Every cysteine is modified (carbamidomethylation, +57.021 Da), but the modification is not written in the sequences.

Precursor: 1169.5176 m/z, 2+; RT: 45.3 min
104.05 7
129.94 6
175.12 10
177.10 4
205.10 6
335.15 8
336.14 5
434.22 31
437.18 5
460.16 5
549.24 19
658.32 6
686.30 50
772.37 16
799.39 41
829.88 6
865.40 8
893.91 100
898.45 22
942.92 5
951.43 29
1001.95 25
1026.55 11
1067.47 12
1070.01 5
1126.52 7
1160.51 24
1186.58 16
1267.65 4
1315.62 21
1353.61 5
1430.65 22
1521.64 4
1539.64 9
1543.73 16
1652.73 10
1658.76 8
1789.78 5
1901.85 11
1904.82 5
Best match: GFMTN(+0.98)GADIDECKVIHDVCR (prob. 99%)
Modifications: deamidation on N5; Formula: C96H152N28O34S3; Matched intensity: 95%; Cleavages seen: 18 of 19; Taxon: Homo sapiens; Precursor neutral mass: 2337.021 Da; Order not shown by the fragments: G1-F2
Annotation:
y1 +R	175.12
y2 +C	335.15
y3 +V	434.22
y4 +D	549.24
y5 +H	686.30
y6 +I	799.39
y7 +V	898.45
y8 +K	1026.55
y9 +C	1186.58
y10 +E	1315.62
y10++	658.32
y11 +D	1430.65
y12 +I	1543.73
y12++	772.37
y13 +D	1658.76
y13++	829.88
y14++ +A	865.40
y15++ +G	893.91
y16 +N(+0.98)	1901.85
y16++	951.43
y17++ +T	1001.95
y18++ +M	1067.47
b2 +GF	205.10
b3 +M	336.14
b4 +T	437.18
b14	1539.64
b15 +I	1652.73
b16 +H	1789.78
b17 +D	1904.82
y16-NH3++	942.92
b14-H2O	1521.64
a2	177.10
p-H2O++	1160.51
M immonium	104.05

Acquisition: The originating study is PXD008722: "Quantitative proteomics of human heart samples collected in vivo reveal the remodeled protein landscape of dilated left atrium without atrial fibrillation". Derived from Homo sapiens. Experimental condition: material: right atrium biopsy; clinical group: mitral valve regurgitation; fraction: 4. Peptides were produced with trypsin as the protease. Acquired on Q Exactive with HCD.